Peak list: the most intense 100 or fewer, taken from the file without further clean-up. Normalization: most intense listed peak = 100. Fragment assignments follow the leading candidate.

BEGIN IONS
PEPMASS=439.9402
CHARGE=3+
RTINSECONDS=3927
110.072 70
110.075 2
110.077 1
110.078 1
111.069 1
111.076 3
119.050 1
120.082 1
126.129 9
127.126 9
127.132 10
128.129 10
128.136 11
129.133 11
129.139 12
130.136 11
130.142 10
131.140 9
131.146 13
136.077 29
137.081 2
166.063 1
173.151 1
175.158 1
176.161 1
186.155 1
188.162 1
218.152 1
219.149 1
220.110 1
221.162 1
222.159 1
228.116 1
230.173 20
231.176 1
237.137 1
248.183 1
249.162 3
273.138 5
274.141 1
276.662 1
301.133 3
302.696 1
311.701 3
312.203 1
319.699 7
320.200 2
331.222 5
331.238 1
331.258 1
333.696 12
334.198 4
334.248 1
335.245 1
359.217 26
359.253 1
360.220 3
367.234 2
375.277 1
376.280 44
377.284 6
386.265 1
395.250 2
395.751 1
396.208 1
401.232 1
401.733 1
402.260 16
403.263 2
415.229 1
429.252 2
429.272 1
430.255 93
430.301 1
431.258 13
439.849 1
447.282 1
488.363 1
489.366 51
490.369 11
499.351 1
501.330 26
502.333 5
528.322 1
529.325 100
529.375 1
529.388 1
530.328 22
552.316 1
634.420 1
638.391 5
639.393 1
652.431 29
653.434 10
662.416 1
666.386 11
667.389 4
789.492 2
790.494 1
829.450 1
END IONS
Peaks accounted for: 376.280 = y1 +K[TMT6plex]; 489.366 = y2 +L; 652.431 = y3 +Y; 789.492 = y4 +H; 395.250 = y4^2+; 359.217 = b1 +[TMT6plex]-E; 430.255 = b2 +A; 529.325 = b3 +V; 666.386 = b4 +H; 333.696 = b4^2+; 829.450 = b5 +Y; 415.229 = b5^2+; 359.253 = y1-17; 634.420 = y3-18; 331.222 = a1; 402.260 = a2; 501.330 = a3; 638.391 = a4; 237.137 = internal VH; 273.138 = internal HY-28; 301.133 = internal HY; 110.072 = immonium H; 136.077 = immonium Y; 230.173 = tag ion; 126.129 = reporter; 127.126 = reporter; 127.132 = reporter; 128.129 = reporter; 128.136 = reporter; 129.133 = reporter; 129.139 = reporter; 130.136 = reporter; 130.142 = reporter; 131.140 = reporter; 131.146 = reporter; 137.081 = immonium Y iso1; 231.176 = tag ion iso1; 274.141 = internal HY-28 iso1; 334.198 = b4^2+ iso1; 360.220 = b1 iso1; 377.284 = y1 iso1; 395.751 = y4^2+ iso1; 403.263 = a2 iso1; 431.258 = b2 iso1; 490.369 = y2 iso1; 502.333 = a3 iso1; 530.328 = b3 iso1; 639.393 = a4 iso1; 653.434 = y3 iso1; 667.389 = b4 iso1; 790.494 = y4 iso1
Match: [TMT6plex]-EAVHYLK[TMT6plex] (99%)
Mods: a TMT 6/10/11-plex tag on the N-terminus and a TMT 6/10/11-plex tag on K7 | Precursor mass error: +9.8 ppm | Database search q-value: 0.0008 | Protein's organism: Desulfitobacterium hafniense

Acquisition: Species of origin: Desulfitobacterium hafniense DCB-2. The sample: strain: DCB-2; material: cells; extract: OFF-Gel peptide fraction; fraction: 09. Peptides were generated by digestion with trypsin. Fragment spectra were generated by HCD and measured on Orbitrap Fusion Lumos.